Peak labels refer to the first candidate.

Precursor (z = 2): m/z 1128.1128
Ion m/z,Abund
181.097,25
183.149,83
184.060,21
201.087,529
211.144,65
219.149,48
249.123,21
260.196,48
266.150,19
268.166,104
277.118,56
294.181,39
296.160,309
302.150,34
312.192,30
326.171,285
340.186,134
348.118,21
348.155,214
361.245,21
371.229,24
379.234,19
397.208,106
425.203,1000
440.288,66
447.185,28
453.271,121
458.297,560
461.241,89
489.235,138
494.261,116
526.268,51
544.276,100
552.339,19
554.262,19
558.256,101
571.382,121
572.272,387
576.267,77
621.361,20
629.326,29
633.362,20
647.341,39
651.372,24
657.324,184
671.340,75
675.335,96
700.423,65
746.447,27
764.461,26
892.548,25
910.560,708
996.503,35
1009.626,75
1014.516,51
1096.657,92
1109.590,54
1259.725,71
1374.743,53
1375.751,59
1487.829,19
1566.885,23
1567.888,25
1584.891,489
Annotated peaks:
260.196	y2 +IK
361.245	y3 +T
458.297	y4 +P
571.382	y5 +I
700.423	y6 +E
910.560	y8 +PI
1009.626	y9 +V
1096.657	y10 +S
1259.725	y11 +Y
1374.743	y12 +D
1487.829	y13 +L
1584.891	y14 +P
296.160	b3 +(pyro)-QLA
425.203	b4 +E
572.272	b5 +F
671.340	b6 +V
996.503	b9 +PLD
440.288	y4-H2O
892.548	y8-H2O
621.361	y11-H2O 2+
1566.885	y14-H2O
554.262	b5-H2O
268.166	a3
397.208	a4
544.276	a5
183.149	int. PL-CO
201.087	int. AE
211.144	int. PL
249.123	int. EF-CO
277.118	int. EF
294.181	int. IPT-H2O
312.192	int. IPT
326.171	int. PLD
340.186	int. PIE
348.155	int. AEF
453.271	int. PIEI
461.241	int. LAEF
489.235	int. PLDY
576.267	int. PLDYS
651.372	int. PIEIPT
675.335	int. PLDYSV
1375.751	y12 isotope
1567.888	y14-H2O isotope
Match: (pyro)-QLAEFVPLDYSVPIEIPTIK [99%]
Mods: cyclisation to pyroglutamate on the N-terminus
Formula: C108H167N21O31
Explained intensity: 87%
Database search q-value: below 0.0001
Measured neutral mass: 2254.211 Da
Residues the ladder does not order: Q1-A3, P13-I14, I19-K20

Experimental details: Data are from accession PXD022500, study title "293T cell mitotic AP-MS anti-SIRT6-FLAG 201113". Organism(s): Homo sapiens. Recorded for this sample: strain: HEK293T; material: cells; treatment: paclitaxel (mitotic arrest); time: mitosis; medium: DMEM with 10% fetal bovine serum; extract: anti-FLAG immunoprecipitation, in-gel digest. Proteins were subjected to digestion with trypsin. Note that the data were acquired on Q Exactive HF with HCD fragmentation.